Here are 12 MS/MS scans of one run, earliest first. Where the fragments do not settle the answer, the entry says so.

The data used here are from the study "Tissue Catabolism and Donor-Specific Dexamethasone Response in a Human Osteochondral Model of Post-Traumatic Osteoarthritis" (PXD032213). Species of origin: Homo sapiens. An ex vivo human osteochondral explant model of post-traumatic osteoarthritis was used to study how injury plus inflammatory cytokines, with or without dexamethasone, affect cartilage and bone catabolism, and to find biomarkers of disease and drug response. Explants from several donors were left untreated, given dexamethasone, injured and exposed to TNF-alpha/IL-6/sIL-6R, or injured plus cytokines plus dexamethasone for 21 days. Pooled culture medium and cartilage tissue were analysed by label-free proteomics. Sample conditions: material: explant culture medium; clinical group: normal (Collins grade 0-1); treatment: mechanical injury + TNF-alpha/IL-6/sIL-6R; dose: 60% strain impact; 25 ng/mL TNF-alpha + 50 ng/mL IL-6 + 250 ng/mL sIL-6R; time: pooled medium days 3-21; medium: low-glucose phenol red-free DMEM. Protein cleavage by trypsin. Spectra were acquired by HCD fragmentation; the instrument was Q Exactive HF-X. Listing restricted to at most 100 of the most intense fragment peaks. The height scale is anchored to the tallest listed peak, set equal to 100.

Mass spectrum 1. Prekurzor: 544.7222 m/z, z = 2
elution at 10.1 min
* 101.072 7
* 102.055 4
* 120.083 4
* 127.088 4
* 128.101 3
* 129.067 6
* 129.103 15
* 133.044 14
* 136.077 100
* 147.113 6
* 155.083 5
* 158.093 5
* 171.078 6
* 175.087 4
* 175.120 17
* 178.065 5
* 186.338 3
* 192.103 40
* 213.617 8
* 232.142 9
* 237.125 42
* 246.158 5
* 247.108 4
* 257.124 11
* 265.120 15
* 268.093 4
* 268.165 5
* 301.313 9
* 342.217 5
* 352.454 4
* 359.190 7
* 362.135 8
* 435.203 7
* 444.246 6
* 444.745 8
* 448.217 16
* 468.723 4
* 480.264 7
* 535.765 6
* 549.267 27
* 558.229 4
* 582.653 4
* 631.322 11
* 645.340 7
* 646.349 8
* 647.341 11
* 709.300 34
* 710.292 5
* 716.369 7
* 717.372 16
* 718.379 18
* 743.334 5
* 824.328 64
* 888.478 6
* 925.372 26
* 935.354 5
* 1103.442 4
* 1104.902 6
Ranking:
#1 YTDC(+57.02)TSEGR 0.99
Bonds covered: 7 of 8 | From protein: Fibronectin (FN1, P02751) | Cleavage: one end was not made by the enzyme
Annotation: 136.08 (imm Y), 824.33 (y7+), 237.13 (a2+), 709.30 (y6+), 549.27 (y5+), 925.37 (y8+), 175.12 (y1+), 448.22 (y4+), 265.12 (b2+), 133.04 (imm C(cam)), 232.14 (y2+), 362.14 (b3-H2O+), 158.09 (y1-NH3+), 102.06 (imm E), 247.11 (b2-H2O+)

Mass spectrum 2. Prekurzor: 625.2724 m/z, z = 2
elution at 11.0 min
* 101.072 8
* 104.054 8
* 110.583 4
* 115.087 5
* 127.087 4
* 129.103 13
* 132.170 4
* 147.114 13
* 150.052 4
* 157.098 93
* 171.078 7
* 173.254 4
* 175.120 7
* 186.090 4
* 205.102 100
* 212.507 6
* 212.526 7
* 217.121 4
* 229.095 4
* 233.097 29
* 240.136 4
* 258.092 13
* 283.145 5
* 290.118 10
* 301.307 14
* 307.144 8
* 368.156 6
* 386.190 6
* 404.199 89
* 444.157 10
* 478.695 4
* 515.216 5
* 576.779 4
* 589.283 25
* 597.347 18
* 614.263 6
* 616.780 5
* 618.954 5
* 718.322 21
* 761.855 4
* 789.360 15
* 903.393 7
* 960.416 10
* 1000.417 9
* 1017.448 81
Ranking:
#1 TMGGNAEGQPC(+57.02)K 0.99
Bonds covered: 9 of 11 | From protein: 72 kDa type IV collagenase (MMP2, P08253) | Cleavage: one end was not made by the enzyme
Annotation: 205.10 (a2+), 404.20 (y3+), 1017.45 (y10+), 233.10 (b2+), 589.28 (y5+), 718.32 (y6+), 789.36 (y7+), 258.09 (int. PC(+57.02)), 147.11 (y1+), 129.10 (y1-H2O+), 290.12 (b3+), 960.42 (y9+), 444.16 (b5-NH3+), 1000.42 (y10-NH3+), 104.05 (imm M), 307.14 (y2+), 101.07 (imm Q), 903.39 (y8+), 386.19 (y3-H2O+), 186.09 (int. NA), 229.10 (int. GGN)

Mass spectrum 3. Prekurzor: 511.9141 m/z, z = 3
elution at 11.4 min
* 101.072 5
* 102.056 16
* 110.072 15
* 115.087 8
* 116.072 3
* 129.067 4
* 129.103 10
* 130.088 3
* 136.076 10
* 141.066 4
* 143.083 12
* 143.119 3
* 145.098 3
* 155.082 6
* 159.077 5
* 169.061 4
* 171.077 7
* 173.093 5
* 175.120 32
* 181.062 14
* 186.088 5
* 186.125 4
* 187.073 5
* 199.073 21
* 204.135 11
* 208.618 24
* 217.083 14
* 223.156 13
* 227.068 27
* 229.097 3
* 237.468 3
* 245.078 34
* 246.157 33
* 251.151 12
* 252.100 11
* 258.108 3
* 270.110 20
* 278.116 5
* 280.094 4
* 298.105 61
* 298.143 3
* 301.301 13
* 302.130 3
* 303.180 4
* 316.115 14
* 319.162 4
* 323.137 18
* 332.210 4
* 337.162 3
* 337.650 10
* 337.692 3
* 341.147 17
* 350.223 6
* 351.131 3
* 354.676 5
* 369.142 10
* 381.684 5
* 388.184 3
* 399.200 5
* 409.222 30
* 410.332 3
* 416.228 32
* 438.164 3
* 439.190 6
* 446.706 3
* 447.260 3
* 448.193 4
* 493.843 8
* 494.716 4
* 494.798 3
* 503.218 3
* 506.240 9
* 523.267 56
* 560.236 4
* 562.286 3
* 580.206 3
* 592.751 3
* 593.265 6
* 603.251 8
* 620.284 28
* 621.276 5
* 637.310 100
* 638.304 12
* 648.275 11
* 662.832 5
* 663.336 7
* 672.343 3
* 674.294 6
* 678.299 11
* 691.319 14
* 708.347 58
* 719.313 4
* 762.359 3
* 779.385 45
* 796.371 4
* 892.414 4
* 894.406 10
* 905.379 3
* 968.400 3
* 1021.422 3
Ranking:
#1 HLVYESDQN(+0.98)KDGK 0.70
Annotation: 102.06 (imm E), 110.07 (imm H), 223.16 (a2+), 251.15 (b2+), 204.14 (y2+), 136.08 (imm Y), 129.10 (y1-H2O+), 506.24 (precursor-NH3+++), 350.22 (b3+), 101.07 (imm Q), 332.21 (b3-H2O+), 319.16 (y3+), 892.41 (y8+), 186.13 (y2-H2O+), 130.09 (y1-NH3+), 562.29 (y5+), 337.16 (y6-NH3++), 672.34 (y6-H2O+), 447.26 (y4+), 446.71 (y8++), 592.75 (y10++)

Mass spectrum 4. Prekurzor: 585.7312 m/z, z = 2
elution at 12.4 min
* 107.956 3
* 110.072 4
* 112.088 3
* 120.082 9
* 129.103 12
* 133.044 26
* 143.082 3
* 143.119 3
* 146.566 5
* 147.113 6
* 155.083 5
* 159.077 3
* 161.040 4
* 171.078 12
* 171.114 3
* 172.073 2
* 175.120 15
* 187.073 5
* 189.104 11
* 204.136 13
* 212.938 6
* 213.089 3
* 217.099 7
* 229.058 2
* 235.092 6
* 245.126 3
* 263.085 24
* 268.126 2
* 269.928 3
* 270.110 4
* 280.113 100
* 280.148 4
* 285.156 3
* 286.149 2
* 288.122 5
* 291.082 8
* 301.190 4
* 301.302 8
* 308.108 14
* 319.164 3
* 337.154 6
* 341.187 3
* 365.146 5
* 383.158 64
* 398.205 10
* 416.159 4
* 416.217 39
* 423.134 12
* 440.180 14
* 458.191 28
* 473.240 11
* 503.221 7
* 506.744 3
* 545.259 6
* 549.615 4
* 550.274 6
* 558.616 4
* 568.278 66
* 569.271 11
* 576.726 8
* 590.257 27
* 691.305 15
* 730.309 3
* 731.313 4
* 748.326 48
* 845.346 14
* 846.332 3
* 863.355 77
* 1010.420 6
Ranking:
#1 C(+57.02)FDGTSDGS(-18.01)SR 0.40
#2 C(+57.02)FDGTSD(-18.01)GSSR 0.40
#3 C(+57.02)FDGTSDGSS(-18.01)R 0.05
From protein: Cartilage intermediate layer protein 1 (CILP, O75339)
Annotation, assuming the first: 280.11 (a2+), 863.36 (y9+), 748.33 (y8+), 590.26 (y6+), 133.04 (a1+), 175.12 (y1+), 691.31 (y7+), 308.11 (b2+), 845.35 (y9-H2O+), 423.13 (b3+), 120.08 (imm F), 576.73 (precursor-H2O++), 503.22 (y5+), 1010.42 (y10+), 337.15 (y7-H2O++), 846.33 (y9-NH3+), 245.13 (y2-NH3+), 112.09 (imm R-NH3), 159.08 (int. GT), 730.31 (y8-H2O+)

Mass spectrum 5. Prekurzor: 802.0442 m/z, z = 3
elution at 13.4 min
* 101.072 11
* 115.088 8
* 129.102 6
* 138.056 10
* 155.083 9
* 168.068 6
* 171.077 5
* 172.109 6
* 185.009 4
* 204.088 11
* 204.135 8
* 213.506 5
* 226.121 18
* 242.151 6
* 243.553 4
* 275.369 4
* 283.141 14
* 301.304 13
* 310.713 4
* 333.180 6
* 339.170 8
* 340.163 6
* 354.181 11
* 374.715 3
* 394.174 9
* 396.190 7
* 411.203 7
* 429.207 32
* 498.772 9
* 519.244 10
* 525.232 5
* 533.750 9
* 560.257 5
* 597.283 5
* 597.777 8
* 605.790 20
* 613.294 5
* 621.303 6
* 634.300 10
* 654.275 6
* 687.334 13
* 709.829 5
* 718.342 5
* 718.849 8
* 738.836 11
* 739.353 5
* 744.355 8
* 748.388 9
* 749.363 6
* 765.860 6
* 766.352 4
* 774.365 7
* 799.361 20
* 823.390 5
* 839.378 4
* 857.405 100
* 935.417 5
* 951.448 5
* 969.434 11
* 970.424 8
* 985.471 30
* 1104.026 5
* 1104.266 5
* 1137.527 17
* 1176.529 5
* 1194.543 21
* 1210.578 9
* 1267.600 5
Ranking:
#1 GEQGP(+15.99)KGEP(+15.99)GPAGPQGAP(+15.99)GPAGEEGK 0.65
Annotation: 857.41 (y9+), 429.21 (y9++), 985.47 (y11+), 1194.54 (b13+), 605.79 (y13++), 799.36 (b8+), 226.12 (int. PQ), 1137.53 (b12+), 283.14 (int. GPQ), 687.33 (y7+), 738.84 (b16++), 354.18 (int. AGPQ), 101.07 (imm Q), 969.43 (b10+), 519.24 (y5+), 634.30 (y14++), 533.75 (b11++), 1210.58 (y13+), 155.08 (int. GP), 204.14 (y2+), 597.78 (b13++), 744.36 (y8+), 339.17 (int. P(+15.99)GPA), 396.19 (int. P(+15.99)GPAG), 774.37 (b17++), 765.86 (b17-NH3++), 340.16 (int. GPQG), 242.15 (int. P(+15.99)K), 129.10 (y1-H2O+), 333.18 (y3+), 171.08 (int. GP(+15.99)), 709.83 (y16-NH3++), 560.26 (b12-H2O++), 525.23 (b11-NH3++), 613.29 (b6+), 1176.53 (b13-H2O+), 1267.60 (y14+), 597.28 (y13-NH3++), 951.45 (y21-H2O++), 718.34 (y16++)

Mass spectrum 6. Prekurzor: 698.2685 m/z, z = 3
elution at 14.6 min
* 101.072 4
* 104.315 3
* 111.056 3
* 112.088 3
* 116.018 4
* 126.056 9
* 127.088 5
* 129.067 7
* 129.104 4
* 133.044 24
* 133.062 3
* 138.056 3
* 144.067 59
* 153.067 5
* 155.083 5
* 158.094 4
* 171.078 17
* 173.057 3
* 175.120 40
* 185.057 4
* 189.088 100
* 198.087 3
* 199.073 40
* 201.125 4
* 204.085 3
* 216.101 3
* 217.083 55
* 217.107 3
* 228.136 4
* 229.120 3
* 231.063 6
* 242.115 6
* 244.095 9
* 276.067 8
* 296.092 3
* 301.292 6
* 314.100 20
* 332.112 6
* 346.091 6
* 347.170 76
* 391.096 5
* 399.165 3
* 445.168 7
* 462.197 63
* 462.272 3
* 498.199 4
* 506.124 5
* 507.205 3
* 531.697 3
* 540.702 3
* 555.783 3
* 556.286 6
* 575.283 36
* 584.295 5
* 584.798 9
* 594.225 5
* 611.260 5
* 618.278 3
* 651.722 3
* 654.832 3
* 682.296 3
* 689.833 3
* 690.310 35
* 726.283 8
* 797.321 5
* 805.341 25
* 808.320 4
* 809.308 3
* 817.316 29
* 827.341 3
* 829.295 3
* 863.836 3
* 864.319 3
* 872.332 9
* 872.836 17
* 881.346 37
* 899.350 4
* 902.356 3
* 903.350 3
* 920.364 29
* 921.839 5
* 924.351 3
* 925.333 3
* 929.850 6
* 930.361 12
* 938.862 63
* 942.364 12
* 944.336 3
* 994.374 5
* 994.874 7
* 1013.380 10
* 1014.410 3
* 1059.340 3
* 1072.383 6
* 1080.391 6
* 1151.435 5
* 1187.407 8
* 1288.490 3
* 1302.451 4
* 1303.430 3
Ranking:
#1 DTDQD(-18.01)GRGDAC(+57.02)DDDIDGDR 0.60
#2 DTDQDGRGD(-18.01)AC(+57.02)DDDIDGDR 0.25
From protein: Cartilage oligomeric matrix protein (COMP, P49747)
Annotation, assuming the first: 189.09 (a2+), 347.17 (y3+), 462.20 (y4+), 938.86 (y17++), 217.08 (b2+), 199.07 (b2-H2O+), 175.12 (y1+), 881.35 (y16++), 575.28 (y5+), 690.31 (y6+), 920.36 (y8+), 817.32 (y15++), 805.34 (y7+), 133.04 (imm C(cam)), 314.10 (b3-H2O+), 872.84 (y16-NH3++), 942.36 (b9+), 872.33 (y16-H2O++), 244.10 (int. DQ), 276.07 (int. C(+57.02)D), 445.17 (y4-NH3+), 231.06 (int. DD), 332.11 (b3+), 929.85 (y17-H2O++), 346.09 (int. DDD), 1080.39 (y9+), 506.12 (int. C(+57.02)DDD), 1151.44 (y10+), 391.10 (int. C(+57.02)DD), 101.07 (imm Q), 158.09 (y1-NH3+), 808.32 (y15-H2O++), 201.13 (int. DI-CO), 498.20 (b10-H2O++), 540.70 (y9++), 827.34 (b8+), 507.21 (b10++), 924.35 (b9-H2O+), 902.36 (y8-H2O+), 173.06 (int. GD), 531.70 (y9-H2O++), 229.12 (int. DI), 925.33 (b9-NH3+), 216.10 (int. DQ-CO), 112.09 (imm R-NH3)

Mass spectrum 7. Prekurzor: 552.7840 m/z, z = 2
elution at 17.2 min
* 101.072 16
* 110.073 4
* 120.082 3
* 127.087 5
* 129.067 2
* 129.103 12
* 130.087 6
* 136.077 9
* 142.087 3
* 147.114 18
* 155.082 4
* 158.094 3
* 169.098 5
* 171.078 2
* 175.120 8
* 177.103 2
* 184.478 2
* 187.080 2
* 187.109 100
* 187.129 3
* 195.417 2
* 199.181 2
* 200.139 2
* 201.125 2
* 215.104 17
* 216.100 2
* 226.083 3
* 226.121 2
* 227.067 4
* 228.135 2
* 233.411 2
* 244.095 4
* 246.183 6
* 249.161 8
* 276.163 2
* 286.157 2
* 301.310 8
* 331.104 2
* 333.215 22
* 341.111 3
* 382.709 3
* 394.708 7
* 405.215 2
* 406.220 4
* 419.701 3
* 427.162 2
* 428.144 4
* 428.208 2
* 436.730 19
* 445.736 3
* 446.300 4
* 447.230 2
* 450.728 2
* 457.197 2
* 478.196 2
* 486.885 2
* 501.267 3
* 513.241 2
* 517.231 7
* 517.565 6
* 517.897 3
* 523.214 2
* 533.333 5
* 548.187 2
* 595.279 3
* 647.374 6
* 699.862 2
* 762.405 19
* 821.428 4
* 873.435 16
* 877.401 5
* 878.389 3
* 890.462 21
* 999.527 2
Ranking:
#1 DVQDNSISVK 0.99
Bonds covered: 8 of 9 | From protein: Fibronectin (FN1, P02751) | Cleavage: one end was not made by the enzyme
Annotation: 187.11 (a2+), 333.22 (y3+), 890.46 (y8+), 436.73 (y8-H2O++), 762.41 (y7+), 147.11 (y1+), 215.10 (b2+), 101.07 (imm Q), 873.44 (y8-NH3+), 129.10 (y1-H2O+), 647.37 (y6+), 246.18 (y2+), 130.09 (y1-NH3+), 533.33 (y5+), 446.30 (y4+), 244.10 (int. QD), 445.74 (y8++), 201.13 (int. SI), 228.14 (int. VQ), 200.14 (int. VQ-CO), 216.10 (int. QD-CO)

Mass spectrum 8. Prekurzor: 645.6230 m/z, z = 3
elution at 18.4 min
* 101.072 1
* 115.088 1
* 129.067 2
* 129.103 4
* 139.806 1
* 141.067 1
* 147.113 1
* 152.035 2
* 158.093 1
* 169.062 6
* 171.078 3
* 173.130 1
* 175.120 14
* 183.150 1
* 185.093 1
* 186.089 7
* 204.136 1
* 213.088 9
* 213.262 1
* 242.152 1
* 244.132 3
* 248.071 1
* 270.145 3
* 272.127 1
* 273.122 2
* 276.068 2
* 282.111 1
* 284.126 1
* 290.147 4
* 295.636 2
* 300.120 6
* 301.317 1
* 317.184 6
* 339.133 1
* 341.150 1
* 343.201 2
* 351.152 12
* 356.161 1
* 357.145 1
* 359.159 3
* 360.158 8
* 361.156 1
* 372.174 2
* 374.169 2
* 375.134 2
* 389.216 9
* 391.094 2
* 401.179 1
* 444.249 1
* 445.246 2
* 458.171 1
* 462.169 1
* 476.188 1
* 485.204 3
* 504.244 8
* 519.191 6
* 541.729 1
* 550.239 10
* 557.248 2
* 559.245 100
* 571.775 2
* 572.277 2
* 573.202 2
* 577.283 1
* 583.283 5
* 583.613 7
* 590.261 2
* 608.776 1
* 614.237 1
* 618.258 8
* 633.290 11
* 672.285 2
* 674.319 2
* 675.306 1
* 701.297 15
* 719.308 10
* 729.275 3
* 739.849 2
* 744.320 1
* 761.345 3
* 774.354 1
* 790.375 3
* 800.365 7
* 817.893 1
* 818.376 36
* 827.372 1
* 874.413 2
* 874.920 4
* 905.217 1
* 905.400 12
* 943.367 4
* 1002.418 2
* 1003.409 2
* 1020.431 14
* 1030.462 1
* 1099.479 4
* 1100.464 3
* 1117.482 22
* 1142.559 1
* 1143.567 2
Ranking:
#1 KDN(+0.98)C(+57.02)VTVPN(+0.98)SGQEDVDR 0.95
Bonds covered: 15 of 16 | From protein: Cartilage oligomeric matrix protein (COMP, P49747)
Annotation: 559.25 (b10++), 818.38 (b7+), 1117.48 (b10+), 701.30 (b6-H2O+), 175.12 (y1+), 1020.43 (y9+), 905.40 (y8+), 351.15 (b6-H2O++), 633.29 (y5+), 550.24 (b10-H2O++), 719.31 (b6+), 389.22 (y3+), 213.09 (int. PN(+0.98)), 360.16 (b6++), 618.26 (b5+), 504.24 (y4+), 186.09 (int. GQ), 800.37 (b7-H2O+), 519.19 (b4+), 300.12 (int. PN(+0.98)S), 1099.48 (b10-H2O+), 290.15 (y2+), 790.38 (a7+), 171.08 (b3-H2O++), 244.13 (b2+), 761.35 (y6+), 485.20 (int. PN(+0.98)SGQ), 359.16 (b3+), 1100.46 (b10-NH3+), 1003.41 (y9-NH3+), 391.09 (int. DN(+0.98)C(+57.02)), 276.07 (int. N(+0.98)C(+57.02)), 372.17 (y6-H2O++), 1002.42 (y9-H2O+), 273.12 (y2-NH3+), 375.13 (int. N(+0.98)C(+57.02)V), 590.26 (a5+), 401.18 (b7-NH3++), 158.09 (y1-NH3+), 101.07 (imm Q), 282.11 (int. PN(+0.98)S-H2O), 361.16 (int. C(+57.02)VT), 185.09 (int. PN(+0.98)-CO), 357.15 (int. PN(+0.98)SG), 744.32 (y6-NH3+), 1030.46 (b9+), 608.78 (y11++), 341.15 (b3-H2O+), 248.07 (int. N(+0.98)C(+57.02)-CO)

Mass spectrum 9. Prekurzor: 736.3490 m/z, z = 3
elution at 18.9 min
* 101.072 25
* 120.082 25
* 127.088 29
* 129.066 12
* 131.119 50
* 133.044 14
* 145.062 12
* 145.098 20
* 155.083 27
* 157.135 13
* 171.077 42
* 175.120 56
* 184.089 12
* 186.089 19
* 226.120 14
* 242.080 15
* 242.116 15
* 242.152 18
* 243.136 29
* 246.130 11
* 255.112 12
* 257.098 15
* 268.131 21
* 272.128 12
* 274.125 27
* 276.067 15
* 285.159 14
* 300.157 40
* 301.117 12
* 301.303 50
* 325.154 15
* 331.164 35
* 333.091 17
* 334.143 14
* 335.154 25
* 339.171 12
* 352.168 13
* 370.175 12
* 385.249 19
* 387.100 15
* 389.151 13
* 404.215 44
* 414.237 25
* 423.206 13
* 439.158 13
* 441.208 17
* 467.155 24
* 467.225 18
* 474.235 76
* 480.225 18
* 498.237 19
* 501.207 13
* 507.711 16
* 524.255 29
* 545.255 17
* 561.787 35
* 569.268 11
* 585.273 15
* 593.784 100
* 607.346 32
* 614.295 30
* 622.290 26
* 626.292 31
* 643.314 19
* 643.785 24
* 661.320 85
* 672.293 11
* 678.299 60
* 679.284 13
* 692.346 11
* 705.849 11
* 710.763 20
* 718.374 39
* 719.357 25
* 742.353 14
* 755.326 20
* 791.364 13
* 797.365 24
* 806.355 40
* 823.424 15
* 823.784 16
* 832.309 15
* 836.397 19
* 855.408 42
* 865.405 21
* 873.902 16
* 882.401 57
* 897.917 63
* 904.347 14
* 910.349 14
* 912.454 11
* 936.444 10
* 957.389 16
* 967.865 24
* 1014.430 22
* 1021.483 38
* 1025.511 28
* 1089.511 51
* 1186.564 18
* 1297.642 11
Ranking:
#1 GASGPAGPP(+15.99)GAQGPP(+15.99)GLQGM(+15.99)P(+15.99)GER 0.65
Annotation: 593.78 (y11++), 474.24 (y4+), 678.30 (y6+), 175.12 (y1+), 1089.51 (y10+), 855.41 (y17++), 806.36 (y7+), 1021.48 (b13+), 561.79 (y11-CH4SO++), 614.30 (y6-CH4SO+), 1025.51 (y10-CH4SO+), 622.29 (y12++), 101.07 (a2+), 268.13 (int. GPP(+15.99)), 836.40 (b11+), 498.24 (b7+), 480.23 (b7-H2O+), 1186.56 (y11+), 467.23 (int. PP(+15.99)GAQ), 441.21 (b6+), 545.26 (y10++), 242.12 (int. SGP), 325.15 (int. GPP(+15.99)G), 585.27 (y11-NH3++), 742.35 (y7-CH4SO+), 226.12 (int. GPA), 352.17 (b5-H2O+), 423.21 (b6-H2O+), 370.18 (b5+), 255.11 (b4-H2O+), 339.17 (int. AGPP(+15.99)), 129.07 (b2+)

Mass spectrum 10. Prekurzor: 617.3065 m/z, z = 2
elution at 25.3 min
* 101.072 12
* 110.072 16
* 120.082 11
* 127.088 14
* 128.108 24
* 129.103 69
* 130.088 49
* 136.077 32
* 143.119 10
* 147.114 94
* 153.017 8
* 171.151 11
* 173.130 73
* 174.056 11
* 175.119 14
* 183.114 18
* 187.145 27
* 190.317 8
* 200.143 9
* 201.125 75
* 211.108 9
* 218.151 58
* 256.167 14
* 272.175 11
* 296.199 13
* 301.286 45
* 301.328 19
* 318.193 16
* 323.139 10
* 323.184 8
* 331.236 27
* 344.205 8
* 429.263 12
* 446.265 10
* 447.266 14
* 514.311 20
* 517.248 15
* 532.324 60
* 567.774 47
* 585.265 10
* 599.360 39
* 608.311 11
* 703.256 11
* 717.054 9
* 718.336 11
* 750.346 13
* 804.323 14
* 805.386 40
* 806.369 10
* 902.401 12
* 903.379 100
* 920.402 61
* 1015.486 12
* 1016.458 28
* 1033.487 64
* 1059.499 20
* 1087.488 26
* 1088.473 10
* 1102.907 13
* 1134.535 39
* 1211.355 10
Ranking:
#1 VTIDSSYDIAK with a sodium ion in place of a proton (+21.982 Da) (unlocalised) 0.90
From protein: Chitinase-3-like protein 1 (CHI3L1, P36222)
Annotation: 903.38 (b8+), 147.11 (y1+), 201.13 (b2+), 173.13 (a2+), 129.10 (y1-H2O+), 1033.49 (y9+), 920.40 (y8+), 218.15 (y2+), 130.09 (y1-NH3+), 567.77 (y10++), 1134.54 (y10+), 136.08 (imm Y), 1016.46 (b9+), 331.24 (y3+), 1087.49 (b10+), 1059.50 (a10+), 183.11 (b2-H2O+), 517.25 (y9++), 296.20 (b3-H2O+), 1015.49 (y9-H2O+), 718.34 (y6+)

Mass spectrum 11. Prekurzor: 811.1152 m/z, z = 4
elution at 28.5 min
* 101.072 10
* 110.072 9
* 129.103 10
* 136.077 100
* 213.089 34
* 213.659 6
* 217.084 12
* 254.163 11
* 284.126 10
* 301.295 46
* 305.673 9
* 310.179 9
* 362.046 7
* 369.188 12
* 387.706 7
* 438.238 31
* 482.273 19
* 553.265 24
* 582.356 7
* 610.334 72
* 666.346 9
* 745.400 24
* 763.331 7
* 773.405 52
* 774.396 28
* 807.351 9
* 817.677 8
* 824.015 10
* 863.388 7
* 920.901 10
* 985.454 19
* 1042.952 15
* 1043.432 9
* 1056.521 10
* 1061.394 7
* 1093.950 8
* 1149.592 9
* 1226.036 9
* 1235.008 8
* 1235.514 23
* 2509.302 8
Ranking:
#1 RPDIQYPDATDEDITSHM(+15.99)ESEELN(+0.98)GAYK 0.85
Bonds covered: 13 of 27 | From protein: Osteopontin (SPP1, P10451)
Annotation: 136.08 (imm Y), 610.33 (b5+), 773.41 (b6+), 213.09 (int. PD), 438.24 (y4+), 553.27 (y5+), 745.40 (a6+), 1235.51 (y22++ M+1), 482.27 (b4+), 1042.95 (y18++), 217.08 (int. TD), 369.19 (b3+), 254.16 (b2+), 920.90 (y16++), 284.13 (int. PDA), 101.07 (imm Q), 1056.52 (b9+), 129.10 (y1-H2O+), 666.35 (y6+), 310.18 (y2+), 110.07 (imm H), 1226.04 (y22-H2O++), 305.67 (b5++), 1235.01 (y22++), 863.39 (y15++)

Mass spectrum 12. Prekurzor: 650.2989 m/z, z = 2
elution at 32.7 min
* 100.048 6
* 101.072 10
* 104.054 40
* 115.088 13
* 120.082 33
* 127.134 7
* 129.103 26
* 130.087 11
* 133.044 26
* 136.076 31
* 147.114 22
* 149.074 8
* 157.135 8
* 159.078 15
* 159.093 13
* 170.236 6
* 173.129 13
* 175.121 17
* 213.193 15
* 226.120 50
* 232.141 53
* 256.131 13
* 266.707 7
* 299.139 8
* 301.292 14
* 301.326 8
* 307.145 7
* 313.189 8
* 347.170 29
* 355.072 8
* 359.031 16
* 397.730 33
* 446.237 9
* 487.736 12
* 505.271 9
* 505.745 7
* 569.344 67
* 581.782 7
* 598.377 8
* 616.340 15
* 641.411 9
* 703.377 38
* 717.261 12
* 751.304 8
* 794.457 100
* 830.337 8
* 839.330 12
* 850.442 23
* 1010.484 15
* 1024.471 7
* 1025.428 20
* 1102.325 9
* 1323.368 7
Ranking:
#1 TGMC(+57.02)FSGLVN(+0.98)GR 0.99
Bonds covered: 9 of 11 | From protein: Fibrillin-2 (FBN2, P35556)
Annotation: 232.14 (y2+), 104.05 (imm M), 703.38 (y7+), 120.08 (imm F), 347.17 (y3+), 133.04 (imm C(cam)), 850.44 (y8+), 175.12 (y1+), 616.34 (y6+), 159.08 (b2+), 1010.48 (y9+), 446.24 (y4+), 505.75 (y9++)